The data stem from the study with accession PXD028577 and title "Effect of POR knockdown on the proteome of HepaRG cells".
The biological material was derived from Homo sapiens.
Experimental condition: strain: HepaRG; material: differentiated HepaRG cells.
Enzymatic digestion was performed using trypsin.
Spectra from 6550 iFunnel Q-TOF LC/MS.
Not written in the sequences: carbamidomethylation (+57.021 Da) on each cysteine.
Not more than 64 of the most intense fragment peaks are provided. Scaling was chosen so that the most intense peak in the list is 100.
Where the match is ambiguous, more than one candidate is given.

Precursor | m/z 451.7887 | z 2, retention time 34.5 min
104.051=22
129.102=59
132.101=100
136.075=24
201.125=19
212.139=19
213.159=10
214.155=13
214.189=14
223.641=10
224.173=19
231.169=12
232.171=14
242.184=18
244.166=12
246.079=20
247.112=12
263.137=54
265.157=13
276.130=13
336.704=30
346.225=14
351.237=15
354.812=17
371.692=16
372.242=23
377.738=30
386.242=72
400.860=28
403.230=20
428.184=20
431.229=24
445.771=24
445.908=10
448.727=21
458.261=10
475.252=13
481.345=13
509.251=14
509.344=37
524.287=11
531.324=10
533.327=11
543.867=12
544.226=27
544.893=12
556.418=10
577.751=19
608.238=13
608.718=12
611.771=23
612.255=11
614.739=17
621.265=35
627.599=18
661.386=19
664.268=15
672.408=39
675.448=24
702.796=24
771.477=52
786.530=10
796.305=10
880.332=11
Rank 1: KIPGIYVL
Probability correct: 85%
Modifications: none | Formula: C45H75N9O10 | Precursor error: -0.9 ppm | Intensity explained: 33% | Backbone bonds with an ion: 4 of 7 | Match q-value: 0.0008 | Protein match: Palmitoyl-protein thioesterase 1 (PPT1, P50897) | Protein positions: 61-68 | Taxon: Homo sapiens | Order not shown by the fragments: K1-I2, P3-I5
Ions assigned:
- 132.101: y1
- 136.075: Y immonium
- 213.159: y2-H2O
- 214.189: a2
- 224.173: b2-H2O
- 231.169: y2
- 242.184: b2
- 336.704: b6²⁺
- 386.242: b7²⁺
- 481.345: a5
- 509.344: b5
- 661.386: y6
- 672.408: b6
- 771.477: b7